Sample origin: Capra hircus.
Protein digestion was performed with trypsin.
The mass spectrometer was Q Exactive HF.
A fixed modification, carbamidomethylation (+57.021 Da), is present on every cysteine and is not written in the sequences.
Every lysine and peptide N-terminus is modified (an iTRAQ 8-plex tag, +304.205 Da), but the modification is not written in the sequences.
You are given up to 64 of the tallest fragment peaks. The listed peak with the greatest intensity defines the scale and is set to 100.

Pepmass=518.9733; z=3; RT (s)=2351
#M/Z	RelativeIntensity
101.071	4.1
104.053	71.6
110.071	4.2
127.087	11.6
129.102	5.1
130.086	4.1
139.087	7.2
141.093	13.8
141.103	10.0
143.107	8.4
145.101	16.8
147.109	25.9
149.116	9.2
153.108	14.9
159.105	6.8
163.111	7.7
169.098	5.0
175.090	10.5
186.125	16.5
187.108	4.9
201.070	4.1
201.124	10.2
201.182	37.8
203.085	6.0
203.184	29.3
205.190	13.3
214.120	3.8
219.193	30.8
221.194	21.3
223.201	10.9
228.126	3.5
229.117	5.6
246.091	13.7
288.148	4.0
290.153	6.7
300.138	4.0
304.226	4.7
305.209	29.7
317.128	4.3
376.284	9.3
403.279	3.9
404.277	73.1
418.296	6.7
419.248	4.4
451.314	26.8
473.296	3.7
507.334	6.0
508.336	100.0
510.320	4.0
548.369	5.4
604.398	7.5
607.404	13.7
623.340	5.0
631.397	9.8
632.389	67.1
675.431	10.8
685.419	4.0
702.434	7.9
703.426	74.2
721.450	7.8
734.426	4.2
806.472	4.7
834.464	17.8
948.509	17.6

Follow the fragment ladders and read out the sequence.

The neutral mass calculated from the precursor m/z 518.9733 and charge 3+ is 1553.898 Da.

y-ion ladder, read starting at the C-terminus, from H2O plus a proton (19.018):
y1 451.314: +432.296 = K(+304.21)
y2 508.336: +57.022 = G
y3 607.404: +99.068 = V
y4 721.450: +114.046 = N
Subtracting the last y ion from MH+: 833.46 = a stretch of undetermined residues

b-ion series, N-terminus onward, starting at 1.007 (a proton):
b1 404.277: +403.270 = V with the terminal +304.21
b3 632.389: +228.112 = perhaps D + L/I, or E + V, or M + P (order unknown)
b4 703.426: +71.037 = A
b5 834.464: +131.038 = M
b6 948.509: +114.045 = N
The last b ion falls 588.39 short of MH+ minus water, which corresponds to perhaps K(+304.21) + R (order unknown)

From these steps alone: V[228.112 Da]AMNVGK.

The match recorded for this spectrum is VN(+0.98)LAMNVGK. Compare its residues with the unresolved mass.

228.112 = N(+0.98)L (calculated 228.111)
Calculated mass 1553.906 Da; observed 1553.898 Da.

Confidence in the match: high, 95%
Interpreted peaks: imm M at 104.05; int. AM-28 at 175.09; int. N(+0.98)L-28 at 201.12; int. AM at 203.09; int. N(+0.98)L at 229.12; int. MN at 246.09; intact tag at 305.21; int. AMN at 317.13; a1 at 376.28; b1 at 404.28; y1 at 451.31; y2 at 508.34; a3 at 604.40; y3 at 607.40; b3 at 632.39; a4 at 675.43; b4-18 at 685.42; b4 at 703.43; y4 at 721.45; a5 at 806.47; b5 at 834.46; b6 at 948.51